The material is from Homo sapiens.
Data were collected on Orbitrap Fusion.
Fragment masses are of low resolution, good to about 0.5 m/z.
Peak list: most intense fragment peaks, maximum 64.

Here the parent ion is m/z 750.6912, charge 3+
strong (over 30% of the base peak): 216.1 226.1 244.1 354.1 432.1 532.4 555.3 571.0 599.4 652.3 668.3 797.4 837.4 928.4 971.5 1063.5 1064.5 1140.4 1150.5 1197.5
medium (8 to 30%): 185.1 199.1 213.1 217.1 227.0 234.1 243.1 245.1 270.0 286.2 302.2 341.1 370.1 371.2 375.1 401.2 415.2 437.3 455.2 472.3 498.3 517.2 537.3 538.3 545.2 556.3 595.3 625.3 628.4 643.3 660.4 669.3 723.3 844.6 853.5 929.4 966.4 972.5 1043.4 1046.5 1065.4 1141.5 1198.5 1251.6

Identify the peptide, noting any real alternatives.
NEMGIPQQTTSPENAGPQNTK(+8) (very high, 99%)

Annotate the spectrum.
y3+ 370.1, y4+ 498.3, y5+ 595.3, y6+ 652.3, y7+ 723.3, y8+ 837.4, y9+ 966.4, y10+ 1063.5, y10++ 532.4, y11+ 1150.5, y12+ 1251.6, y16++ 853.5, b2+ 244.1, b3+ 375.1, b4+ 432.1, b5+ 545.2, b12++ 643.3, y10-NH3+ 1046.5, y16-H2O++ 844.6, b2-H2O+ 226.1, b4-NH3+ 415.2, b6-NH3+ 625.3, a2+ 216.1, a5+ 517.2, y10+ 13C 1064.5